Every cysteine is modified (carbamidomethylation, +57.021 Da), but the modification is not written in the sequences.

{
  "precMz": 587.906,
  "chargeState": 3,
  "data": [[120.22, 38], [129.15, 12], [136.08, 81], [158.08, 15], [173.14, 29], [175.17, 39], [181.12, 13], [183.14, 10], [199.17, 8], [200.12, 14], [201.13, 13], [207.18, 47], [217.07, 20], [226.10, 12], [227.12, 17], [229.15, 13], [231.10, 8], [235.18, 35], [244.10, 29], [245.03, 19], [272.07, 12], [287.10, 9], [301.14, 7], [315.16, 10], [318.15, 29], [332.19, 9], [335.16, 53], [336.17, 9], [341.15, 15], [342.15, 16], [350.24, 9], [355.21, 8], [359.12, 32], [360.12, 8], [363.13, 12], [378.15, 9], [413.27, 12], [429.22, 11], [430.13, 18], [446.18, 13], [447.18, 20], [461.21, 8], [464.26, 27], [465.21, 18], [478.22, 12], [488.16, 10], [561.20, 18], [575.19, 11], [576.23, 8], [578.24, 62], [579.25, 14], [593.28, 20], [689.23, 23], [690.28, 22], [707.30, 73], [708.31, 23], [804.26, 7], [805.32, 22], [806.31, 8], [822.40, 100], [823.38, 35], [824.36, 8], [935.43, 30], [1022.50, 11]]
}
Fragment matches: 175.17 -> y1 | 335.16 -> y2 | 464.26 -> y3 | 578.24 -> y4 | 707.30 -> y5 | 822.40 -> y6 | 935.43 -> y7 | 1022.50 -> y8 | 235.18 -> b2 | 363.13 -> b3 | 478.22 -> b4 | 593.28 -> b5 | 318.15 -> y2-NH3 | 446.18 -> y3-H2O | 447.18 -> y3-NH3 | 804.26 -> y6-H2O | 805.32 -> y6-NH3 | 461.21 -> b4-NH3 | 207.18 -> a2 | 120.22 -> Imm-F | 136.08 -> Imm-Y | 579.25 -> y4+i | 708.31 -> y5+i | 806.31 -> y6-NH3+i | 823.38 -> y6+i
Hits: {"YAQDDFSLDENECR": 0.99}
Modified residues: only the fixed ones | Calculated monoisotopic mass: 1760.6948 Da | Explained intensity: 60% | Cleavages seen: 12 of 13 | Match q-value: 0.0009 | Taxon: Rattus norvegicus | Precursor neutral mass: 1760.696 Da | Residues the ladder does not order: Y1-A2

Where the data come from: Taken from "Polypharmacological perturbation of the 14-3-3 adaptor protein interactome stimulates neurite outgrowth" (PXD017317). Origin (species): Rattus norvegicus. Experimental condition: material: cortical neuron lysate; time: 7 days in vitro; extract: GST-14-3-3 epsilon pull-down. The protein sample was treated with trypsin for digestion. Data acquired on Orbitrap Fusion. Fragment tolerance: 0.5 m/z.